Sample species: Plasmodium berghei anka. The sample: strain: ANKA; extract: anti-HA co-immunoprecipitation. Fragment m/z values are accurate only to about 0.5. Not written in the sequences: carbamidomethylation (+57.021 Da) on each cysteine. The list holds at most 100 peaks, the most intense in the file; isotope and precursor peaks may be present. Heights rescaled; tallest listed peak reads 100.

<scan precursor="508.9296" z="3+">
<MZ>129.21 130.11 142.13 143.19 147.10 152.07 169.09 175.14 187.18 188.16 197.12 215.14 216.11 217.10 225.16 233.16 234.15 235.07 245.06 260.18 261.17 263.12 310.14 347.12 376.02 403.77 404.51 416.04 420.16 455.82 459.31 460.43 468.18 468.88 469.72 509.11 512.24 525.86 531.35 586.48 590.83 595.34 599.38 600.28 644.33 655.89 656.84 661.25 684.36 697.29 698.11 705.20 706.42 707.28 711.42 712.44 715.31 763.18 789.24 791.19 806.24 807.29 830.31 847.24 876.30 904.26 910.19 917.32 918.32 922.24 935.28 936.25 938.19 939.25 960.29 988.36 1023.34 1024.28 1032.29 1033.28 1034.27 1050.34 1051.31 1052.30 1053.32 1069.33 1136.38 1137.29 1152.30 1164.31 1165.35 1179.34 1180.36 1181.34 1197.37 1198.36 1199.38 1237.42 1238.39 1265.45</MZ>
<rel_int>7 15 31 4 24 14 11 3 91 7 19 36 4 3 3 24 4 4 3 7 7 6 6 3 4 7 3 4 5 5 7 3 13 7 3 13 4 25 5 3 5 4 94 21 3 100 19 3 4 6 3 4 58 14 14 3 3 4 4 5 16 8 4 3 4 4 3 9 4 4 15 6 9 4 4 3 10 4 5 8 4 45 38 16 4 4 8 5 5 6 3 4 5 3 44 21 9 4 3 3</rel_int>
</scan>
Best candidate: LTLFDETRECIK
Chance of being right: 99%
Modified residues: only the fixed ones | Error: +1.0 ppm | Intensity explained: 57% | Measured neutral mass: 1523.767 Da
Labelled peaks: 147.10 is y1+ | 187.18 is a2+ | 215.14 is b2+ | 260.18 is y2+ | 403.77 is y6++ | 420.16 is y3+ | 468.18 is y7++ | 525.86 is y8++ | 599.38 is y9++ | 655.89 is y10++ | 705.20 is y5+ | 706.42 is y11++ | 806.24 is y6+ | 807.29 is y6+ isotope | 917.32 is y7-H2O+ | 935.28 is y7+ | 936.25 is y7+ isotope | 1050.34 is y8+ | 1051.31 is y8+ isotope | 1197.37 is y9+ | 1198.36 is y9+ isotope | 1265.45 is b10+